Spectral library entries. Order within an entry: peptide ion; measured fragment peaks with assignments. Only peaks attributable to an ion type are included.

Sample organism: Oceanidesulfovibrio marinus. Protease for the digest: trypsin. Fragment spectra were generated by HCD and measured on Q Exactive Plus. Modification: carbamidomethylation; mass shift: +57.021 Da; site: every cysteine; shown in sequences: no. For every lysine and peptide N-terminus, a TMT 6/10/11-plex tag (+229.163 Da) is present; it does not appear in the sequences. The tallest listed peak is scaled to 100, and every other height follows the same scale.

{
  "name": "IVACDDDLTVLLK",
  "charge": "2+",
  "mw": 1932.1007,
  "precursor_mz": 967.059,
  "mz_array": [230.170, 315.259, 343.254, 376.275, 414.327, 442.322, 485.364, 489.359, 513.360, 602.443, 645.397, 673.388, 701.512, 788.416, 802.560, 903.445, 915.644, 958.054, 1018.471, 1030.671, 1131.551, 1145.698, 1214.591, 1232.599, 1260.732, 1313.663, 1331.670, 1420.758, 1444.755, 1491.791, 1557.846, 1590.861],
  "intensity_array": [100, 33, 92, 92, 6, 57, 3, 41, 38, 45, 4, 10, 15, 25, 13, 20, 24, 18, 33, 16, 13, 15, 5, 13, 6, 8, 14, 11, 16, 22, 8, 24],
  "annotation": ["cleaved tag", "a1", "b1", "y1", "a2", "b2", "a3", "y2", "b3", "y3", "a4", "b4", "y4", "b5", "y5", "b6", "y6", "precursor-18^2", "b7", "y7", "b8", "y8", "b9-18", "b9", "y9", "b10-18", "b10", "y10", "b11", "y11", "b12", "y12"]
}
Confidence in the match: 0.99

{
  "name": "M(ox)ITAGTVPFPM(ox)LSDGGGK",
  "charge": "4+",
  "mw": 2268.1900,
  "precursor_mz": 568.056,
  "mz_array": [104.053, 115.050, 120.081, 173.128, 183.112, 201.123, 217.133, 217.151, 230.170, 245.095, 245.127, 322.685, 331.690, 358.179, 376.275, 377.204, 433.296, 445.211, 489.216, 490.287, 490.321, 505.260, 521.790, 544.784, 547.341, 553.789, 560.239, 591.337, 602.301, 627.322, 643.849, 644.356, 655.396, 662.369, 675.849, 719.394, 749.398, 756.444, 802.432, 820.442, 862.480, 901.499, 919.513],
  "intensity_array": [15, 7, 24, 21, 7, 9, 30, 8, 39, 64, 17, 16, 7, 22, 100, 11, 48, 12, 19, 8, 30, 13, 33, 20, 66, 91, 14, 20, 8, 6, 7, 14, 6, 59, 14, 24, 37, 14, 44, 44, 24, 8, 8],
  "annotation": ["Imm-M", "int(GG)", "Imm-F", "int(TV-28)", "int(TV-18)", "int(TV)", "int(PF-28)", "y2^2", "cleaved tag", "int(PM(ox))", "int(PF)", "y5-18^2", "y5^2", "int(PM(ox)L)", "y1", "b1", "y2", "int(PM(ox)LS)", "int(PFPM(ox))", "b2", "y3", "y8^2", "y9-64^2", "y9-18^2", "y4", "y9^2", "int(PM(ox)LSD)", "b3", "int(PFPM(ox)L)", "y10^2", "y11-64^2", "b4-18", "b5-64", "b4", "y11^2", "b5", "y6", "b6-64", "b6-18", "b6", "y7", "b7-18", "b7"]
}
Confidence in the match: 0.99

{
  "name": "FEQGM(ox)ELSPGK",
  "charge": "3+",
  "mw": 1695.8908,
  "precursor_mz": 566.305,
  "mz_array": [102.055, 120.081, 230.170, 265.678, 309.195, 334.106, 376.275, 433.296, 506.280, 530.349, 616.325, 617.380, 634.341, 691.360, 838.391, 903.441, 967.438],
  "intensity_array": [10, 27, 32, 63, 5, 5, 28, 42, 6, 100, 24, 35, 10, 29, 8, 8, 21],
  "annotation": ["Imm-E", "Imm-F", "cleaved tag", "y3^2", "y4^2", "int(GM(ox)E)", "y1", "y2", "b2", "y3", "b3-18", "y4", "b3", "b4", "b5", "b6-64", "b6"]
}
Confidence in the match: 0.99

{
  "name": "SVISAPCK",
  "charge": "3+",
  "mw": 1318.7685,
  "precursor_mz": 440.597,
  "mz_array": [230.170, 268.656, 317.183, 317.201, 376.275, 388.274, 398.259, 416.270, 501.358, 529.354, 536.305, 588.391, 598.375, 616.385, 633.358, 659.429, 669.411, 687.423],
  "intensity_array": [21, 3, 100, 8, 48, 6, 2, 38, 3, 23, 68, 3, 49, 45, 49, 6, 10, 16],
  "annotation": ["cleaved tag", "y2^2", "y3^2", "b1", "y1", "a2", "b2-18", "b2", "a3", "b3", "y2", "a4", "b4-18", "b4", "y3", "a5", "b5-18", "b5"]
}
Confidence in the match: 0.99

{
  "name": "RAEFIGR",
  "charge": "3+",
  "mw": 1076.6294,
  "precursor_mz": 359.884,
  "mz_array": [102.055, 112.087, 120.081, 158.092, 175.119, 193.639, 215.114, 230.170, 232.140, 293.678, 328.198, 345.223, 367.208, 423.754, 440.281, 452.268, 475.260, 492.292, 569.324, 621.335, 692.373, 716.393],
  "intensity_array": [13, 19, 53, 18, 48, 16, 11, 100, 48, 34, 5, 52, 16, 11, 17, 16, 4, 28, 25, 5, 6, 8],
  "annotation": ["Imm-E", "Imm-R-17", "Imm-F", "y1-17", "y1", "b1^2", "y2-17", "cleaved tag", "y2", "b3^2", "y3-17", "y3", "b4^2", "b5^2", "b2-17", "b6^2", "y4-17", "y4", "b3-17", "y5", "y6", "b4-17"]
}
Confidence in the match: 0.99

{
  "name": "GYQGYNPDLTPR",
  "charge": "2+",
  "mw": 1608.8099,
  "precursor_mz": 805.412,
  "mz_array": [112.087, 136.075, 157.108, 158.092, 175.119, 213.087, 230.170, 255.145, 259.196, 272.171, 287.191, 326.170, 327.130, 356.192, 373.218, 422.259, 427.218, 450.254, 468.292, 486.302, 550.318, 578.313, 584.303, 601.332, 635.333, 698.383, 770.400, 795.399, 796.406, 796.903, 798.397, 812.424, 884.442, 912.439, 975.486, 1009.490, 1032.511, 1107.492, 1124.519, 1143.543, 1160.569, 1237.604, 1323.630, 1338.653],
  "intensity_array": [3, 3, 3, 3, 14, 9, 34, 36, 3, 22, 15, 3, 2, 6, 7, 9, 3, 18, 11, 100, 5, 18, 2, 1, 8, 10, 5, 2, 12, 18, 14, 5, 2, 31, 2, 2, 11, 2, 52, 3, 6, 6, 4, 8],
  "annotation": ["Imm-R-17", "Imm-Y", "y1-18", "y1-17", "y1", "int(PD)", "cleaved tag", "y2-17", "a1", "y2", "b1", "int(PDL)", "int(NPD)", "y3-17", "y3", "a2", "int(PDLT)", "b2", "y4-18", "y4", "a3", "b3", "y5-17", "y5", "b4", "y6", "a5", "y7-17", "precursor-18^2", "precursor-17^2", "b5", "y7", "a6", "b6", "y8", "b7", "y9", "b8-17", "b8", "y10-17", "y10", "b9", "y11", "b10"]
}
Confidence in the match: 0.99